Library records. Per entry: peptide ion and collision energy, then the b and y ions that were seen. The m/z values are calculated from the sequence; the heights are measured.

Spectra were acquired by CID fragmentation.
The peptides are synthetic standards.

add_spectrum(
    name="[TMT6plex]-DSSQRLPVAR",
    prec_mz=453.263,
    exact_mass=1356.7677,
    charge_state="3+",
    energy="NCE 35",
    peakList=[(175.1190, 13, "y1"), (221.6423, 5, "y4++"), (246.1561, 4, "y2"), (278.1843, 1, "y5++"), (345.2245, 41, "y3"), (356.2348, 2, "y6++"), (402.2141, 42, "b5++"), (420.2641, 4, "y7++"), (432.2292, 9, "b2"), (442.2773, 50, "y4"), (458.7561, 4, "b6++"), (463.7802, 2, "y8++"), (507.2962, 100, "y9++"), (519.2612, 10, "b3"), (555.3613, 25, "y5"), (556.8167, 43, "b8++"), (592.3353, 52, "b9++"), (647.3198, 5, "b4"), (839.5210, 2, "y7")]
)

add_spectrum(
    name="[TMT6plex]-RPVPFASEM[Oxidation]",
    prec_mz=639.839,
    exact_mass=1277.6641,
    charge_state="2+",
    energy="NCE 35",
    peakList=[(295.0958, 1, "y2"), (340.2263, 2, "b4++"), (382.1279, 4, "y3"), (386.2713, 17, "b1"), (413.7605, 7, "b5++"), (449.2790, 12, "b6++"), (453.1650, 4, "y4"), (492.7950, 15, "b7++"), (557.3163, 100, "b8++"), (582.3925, 28, "b3"), (600.2334, 4, "y5"), (679.4453, 5, "b4"), (697.2861, 25, "y6"), (826.5137, 8, "b5"), (893.4073, 13, "y8"), (897.5508, 18, "b6"), (984.5828, 11, "b7"), (1113.6254, 15, "b8")]
)

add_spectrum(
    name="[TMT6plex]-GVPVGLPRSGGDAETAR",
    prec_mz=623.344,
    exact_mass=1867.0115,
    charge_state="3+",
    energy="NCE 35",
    peakList=[(287.1917, 8, "b1"), (347.2037, 16, "y3"), (386.2601, 12, "b2"), (388.6803, 2, "y8++"), (476.2463, 1, "y4"), (483.3128, 2, "b3"), (503.3240, 8, "b8++"), (510.2469, 1, "y10++"), (547.2834, 55, "y5"), (558.7733, 9, "y11++"), (582.3813, 5, "b4"), (603.8615, 26, "b11++"), (615.3153, 9, "y12++"), (639.4027, 14, "b5"), (643.8260, 3, "y13++"), (661.3749, 100, "b12++"), (662.3104, 18, "y6"), (693.3602, 2, "y14++"), (696.8935, 7, "b13++"), (719.3318, 1, "y7"), (741.8866, 30, "y15++"), (752.4868, 11, "b6"), (761.4148, 35, "b14++"), (776.3533, 4, "y8"), (791.4208, 1, "y16++"), (811.9386, 12, "b15++"), (847.4572, 19, "b16++"), (849.5396, 2, "b7"), (863.3854, 6, "y9"), (1092.6727, 2, "b9")]
)

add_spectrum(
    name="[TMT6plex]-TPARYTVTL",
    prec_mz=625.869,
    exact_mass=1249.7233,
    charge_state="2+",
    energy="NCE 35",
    peakList=[(233.1496, 9, "y2"), (328.2081, 12, "b4++"), (331.2179, 36, "b1"), (332.2180, 5, "y3"), (409.7397, 3, "b5++"), (433.2657, 3, "y4"), (460.2636, 15, "b6++"), (499.3078, 7, "b3"), (509.7978, 39, "b7++"), (560.3217, 91, "b8++"), (596.3290, 6, "y5"), (655.4089, 5, "b4"), (752.4301, 4, "y6"), (818.4722, 2, "b5"), (823.4672, 2, "y7"), (919.5199, 3, "b6"), (920.5200, 100, "y8"), (1018.5883, 11, "b7"), (1119.6360, 5, "b8")]
)

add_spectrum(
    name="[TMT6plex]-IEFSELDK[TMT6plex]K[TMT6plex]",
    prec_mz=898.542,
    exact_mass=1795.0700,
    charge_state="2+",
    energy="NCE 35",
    peakList=[(343.2543, 6, "b1"), (376.2757, 4, "y1"), (472.2969, 15, "b2"), (481.3260, 3, "y4++"), (589.3633, 2, "y6++"), (619.3653, 7, "b3"), (662.8975, 6, "y7++"), (706.3973, 5, "b4"), (710.9080, 7, "b8++"), (727.4188, 7, "y8++"), (733.5336, 100, "y2"), (835.4399, 13, "b5"), (848.5605, 8, "y3"), (948.5240, 8, "b6"), (961.6447, 11, "y4"), (1063.5509, 76, "b7"), (1090.6873, 4, "y5"), (1177.7192, 10, "y6"), (1324.7877, 12, "y7"), (1420.8088, 5, "b8"), (1453.8303, 11, "y8")]
)